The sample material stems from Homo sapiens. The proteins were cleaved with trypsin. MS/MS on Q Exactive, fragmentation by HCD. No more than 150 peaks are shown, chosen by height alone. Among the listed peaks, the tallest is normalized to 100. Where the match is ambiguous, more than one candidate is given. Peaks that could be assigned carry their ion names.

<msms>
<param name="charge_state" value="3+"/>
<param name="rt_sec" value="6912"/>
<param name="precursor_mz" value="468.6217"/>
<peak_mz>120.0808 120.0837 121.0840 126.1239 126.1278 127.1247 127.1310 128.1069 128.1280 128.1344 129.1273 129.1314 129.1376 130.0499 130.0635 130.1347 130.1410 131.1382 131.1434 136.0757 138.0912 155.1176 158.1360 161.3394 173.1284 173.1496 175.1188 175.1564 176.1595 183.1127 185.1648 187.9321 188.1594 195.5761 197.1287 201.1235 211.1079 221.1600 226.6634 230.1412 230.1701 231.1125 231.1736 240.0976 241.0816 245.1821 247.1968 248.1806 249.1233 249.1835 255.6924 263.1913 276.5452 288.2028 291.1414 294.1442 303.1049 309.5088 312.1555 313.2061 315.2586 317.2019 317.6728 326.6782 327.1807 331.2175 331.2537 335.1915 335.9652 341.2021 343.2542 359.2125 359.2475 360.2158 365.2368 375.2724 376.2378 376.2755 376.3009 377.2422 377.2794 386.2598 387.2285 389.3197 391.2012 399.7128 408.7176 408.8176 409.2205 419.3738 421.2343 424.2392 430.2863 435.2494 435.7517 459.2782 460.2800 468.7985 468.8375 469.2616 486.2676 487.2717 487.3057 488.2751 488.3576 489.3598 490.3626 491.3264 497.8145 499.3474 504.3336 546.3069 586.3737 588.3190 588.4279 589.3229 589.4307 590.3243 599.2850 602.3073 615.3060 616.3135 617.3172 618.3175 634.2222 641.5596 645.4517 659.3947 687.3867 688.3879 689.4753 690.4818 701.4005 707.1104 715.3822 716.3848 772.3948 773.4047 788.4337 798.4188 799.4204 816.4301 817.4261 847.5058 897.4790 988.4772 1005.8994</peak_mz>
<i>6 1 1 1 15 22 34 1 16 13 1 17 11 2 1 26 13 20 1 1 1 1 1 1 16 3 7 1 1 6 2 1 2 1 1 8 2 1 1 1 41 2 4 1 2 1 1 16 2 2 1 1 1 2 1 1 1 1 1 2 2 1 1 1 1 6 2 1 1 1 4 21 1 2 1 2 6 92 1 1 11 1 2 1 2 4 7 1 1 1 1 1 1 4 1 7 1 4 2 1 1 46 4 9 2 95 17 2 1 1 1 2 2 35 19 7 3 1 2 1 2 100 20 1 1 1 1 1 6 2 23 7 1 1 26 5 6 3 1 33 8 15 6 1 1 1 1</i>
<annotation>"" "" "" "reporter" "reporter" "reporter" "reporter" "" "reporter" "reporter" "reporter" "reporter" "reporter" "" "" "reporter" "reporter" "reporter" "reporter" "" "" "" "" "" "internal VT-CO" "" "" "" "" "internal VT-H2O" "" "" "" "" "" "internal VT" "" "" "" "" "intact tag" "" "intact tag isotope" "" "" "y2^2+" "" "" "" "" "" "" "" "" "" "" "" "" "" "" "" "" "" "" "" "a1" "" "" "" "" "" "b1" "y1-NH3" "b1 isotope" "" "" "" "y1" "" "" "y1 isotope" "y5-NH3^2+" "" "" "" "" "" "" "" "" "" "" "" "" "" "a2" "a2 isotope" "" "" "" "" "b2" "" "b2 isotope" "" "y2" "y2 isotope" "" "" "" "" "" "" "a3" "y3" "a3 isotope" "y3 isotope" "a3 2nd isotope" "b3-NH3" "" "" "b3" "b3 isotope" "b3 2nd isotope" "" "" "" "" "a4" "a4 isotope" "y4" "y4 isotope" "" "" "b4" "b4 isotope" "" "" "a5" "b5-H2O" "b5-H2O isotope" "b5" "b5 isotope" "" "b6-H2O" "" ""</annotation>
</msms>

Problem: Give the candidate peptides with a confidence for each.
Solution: (tmt)-EQEVTVLK(tmt)
P(correct): 0.99

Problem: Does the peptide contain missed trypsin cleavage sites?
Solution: No site was missed.

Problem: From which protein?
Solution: Myosin-11 (MYH11, P35749), residues 1173 to 1180.

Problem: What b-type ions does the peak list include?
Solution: b1, b2, b3, b4 and b5.

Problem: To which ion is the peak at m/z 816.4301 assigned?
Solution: m/z 816.4301 is due to b5, that is, the first 5 residues (EQEVT), charge 1+.